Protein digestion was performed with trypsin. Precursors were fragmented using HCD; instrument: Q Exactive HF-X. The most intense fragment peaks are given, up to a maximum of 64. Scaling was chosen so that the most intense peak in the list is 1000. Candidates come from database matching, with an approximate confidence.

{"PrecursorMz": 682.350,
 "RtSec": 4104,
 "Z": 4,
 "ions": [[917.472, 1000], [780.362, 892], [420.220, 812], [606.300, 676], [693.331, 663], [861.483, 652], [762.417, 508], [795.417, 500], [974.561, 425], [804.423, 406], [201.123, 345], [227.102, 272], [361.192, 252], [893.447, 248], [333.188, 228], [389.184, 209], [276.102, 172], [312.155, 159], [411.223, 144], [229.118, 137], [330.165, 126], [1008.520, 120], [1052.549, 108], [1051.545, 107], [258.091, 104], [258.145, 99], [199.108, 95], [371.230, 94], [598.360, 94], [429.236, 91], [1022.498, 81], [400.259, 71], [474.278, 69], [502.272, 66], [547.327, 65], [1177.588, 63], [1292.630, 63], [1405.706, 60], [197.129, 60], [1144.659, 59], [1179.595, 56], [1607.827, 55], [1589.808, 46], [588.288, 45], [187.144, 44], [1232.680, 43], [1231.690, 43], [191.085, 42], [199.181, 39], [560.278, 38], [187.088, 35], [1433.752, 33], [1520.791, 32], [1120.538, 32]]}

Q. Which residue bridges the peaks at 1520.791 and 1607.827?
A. The residue matching the gap of 87.036 is serine (S), residue mass 87.032.

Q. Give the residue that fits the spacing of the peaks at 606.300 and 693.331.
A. The spacing of 87.031 matches serine (S), whose residue mass is 87.032.

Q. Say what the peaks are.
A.
333.188: y3 +ASR
420.220: y4 +S
606.300: y5 +W
693.331: y6 +S
780.362: y7 +S
893.447: y8 +L
1022.498: y9 +E
560.278: y10(2+) +P
229.118: b2 +DL
330.165: b3 +T
429.236: b4 +V
1051.545: b9
1520.791: b14
1607.827: b15 +S
804.423: b15(2+)
917.472: b17(2+) +PE
588.288: y5-H2O
312.155: b3-H2O
411.223: b4-H2O
795.417: b15-H2O(2+)
1008.520: b19-H2O(2+)
201.123: a2
199.108: PT internal
227.102: PE internal
1052.549: b9 iso1

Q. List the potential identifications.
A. DLTVLDHTRPTALSSPELSSWSASR
ID confidence: high
Next best: none

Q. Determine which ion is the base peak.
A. m/z 917.472, ion b17(2+), the first 17 residues (DLTVLDHTRPTALSSPE), charge 2+.